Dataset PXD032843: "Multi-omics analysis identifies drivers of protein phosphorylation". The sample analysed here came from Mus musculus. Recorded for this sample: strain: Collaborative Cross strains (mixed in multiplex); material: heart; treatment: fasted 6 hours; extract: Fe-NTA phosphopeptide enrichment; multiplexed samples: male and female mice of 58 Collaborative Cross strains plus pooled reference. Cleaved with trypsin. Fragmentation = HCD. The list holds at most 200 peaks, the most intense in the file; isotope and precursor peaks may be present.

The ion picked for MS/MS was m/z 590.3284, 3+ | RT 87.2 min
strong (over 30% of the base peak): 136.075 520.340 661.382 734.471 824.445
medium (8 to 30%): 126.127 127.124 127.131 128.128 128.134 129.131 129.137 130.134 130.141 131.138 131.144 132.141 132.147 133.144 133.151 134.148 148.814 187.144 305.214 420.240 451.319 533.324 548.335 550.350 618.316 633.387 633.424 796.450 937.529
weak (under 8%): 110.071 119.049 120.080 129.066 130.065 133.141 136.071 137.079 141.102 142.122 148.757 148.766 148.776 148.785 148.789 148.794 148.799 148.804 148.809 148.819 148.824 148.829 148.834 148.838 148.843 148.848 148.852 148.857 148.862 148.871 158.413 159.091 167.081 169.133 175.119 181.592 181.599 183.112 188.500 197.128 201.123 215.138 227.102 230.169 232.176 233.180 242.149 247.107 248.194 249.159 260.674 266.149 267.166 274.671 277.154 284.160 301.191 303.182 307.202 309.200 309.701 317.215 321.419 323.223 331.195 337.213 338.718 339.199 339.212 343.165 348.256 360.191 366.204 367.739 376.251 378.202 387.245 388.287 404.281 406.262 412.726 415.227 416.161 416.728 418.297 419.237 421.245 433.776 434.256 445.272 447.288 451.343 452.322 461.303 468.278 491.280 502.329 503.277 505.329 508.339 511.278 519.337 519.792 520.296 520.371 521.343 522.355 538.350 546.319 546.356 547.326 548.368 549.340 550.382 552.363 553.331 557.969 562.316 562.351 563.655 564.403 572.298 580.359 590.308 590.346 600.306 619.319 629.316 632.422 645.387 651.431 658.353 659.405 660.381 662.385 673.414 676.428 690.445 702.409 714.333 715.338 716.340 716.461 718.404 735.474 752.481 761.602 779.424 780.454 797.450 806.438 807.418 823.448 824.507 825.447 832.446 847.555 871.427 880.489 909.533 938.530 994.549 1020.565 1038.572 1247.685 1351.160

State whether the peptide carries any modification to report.
Yes, record a TMTpro tag on the N-terminus, phosphorylation on S8 and a TMTpro tag on K9.

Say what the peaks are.
ion	m/z
y1 +K[TMTpro]	451.32
y2 +S[Phospho]	618.32
y3++ +I	366.20
y4 +T	832.45
y4++	416.73
b1 +[TMTpro]-D	420.24
b2 +L	533.32
b3 +Q	661.38
b4 +Y	824.45
b5 +I	937.53
b6 +T	1038.57
y2-H3PO4	520.34
y2-H2O	600.31
y2-H3PO4++	260.67
y3-H3PO4	633.42
y3-H3PO4++	317.22
y4-H3PO4	734.47
y4-H3PO4++	367.74
y5-H3PO4	847.56
b4-H2O	806.44
b4-NH3	807.42
b6-H2O	1020.57
a2	505.33
a3	633.39
a4	796.45
a5	909.53
int(IT-CO)	187.14
int(IT-H2O)	197.13
int(IT)	215.14
int(LQ)	242.15
int(YI-CO)	249.16
int(YI)	277.15
int(YIT-H2O)	360.19
int(YIT)	378.20
imm(Y)	136.08
whole tag	305.21
reporter	126.13
reporter	127.12
reporter	127.13
reporter	128.13
reporter	128.13
reporter	129.13
reporter	129.14
reporter	130.13
reporter	130.14
reporter	131.14
reporter	131.14
reporter	132.14
reporter	132.15
reporter	133.14
reporter	133.14
reporter	133.15
reporter	134.15
imm(Y) 13C	137.08
b1 13C	421.25
y1 13C	452.32
y2-H3PO4 13C	521.34
y2 13C	619.32
b3 13C	662.39
y4-H3PO4 13C	735.47
a4 13C	797.45
b4 13C	825.45
b5 13C	938.53

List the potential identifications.
[TMTpro]-DLQYITIS[Phospho]K[TMTpro]
Estimated probability: 99%

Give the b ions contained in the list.
b1, b2, b3, b4, b5 and b6.

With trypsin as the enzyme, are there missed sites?
No missed cleavages.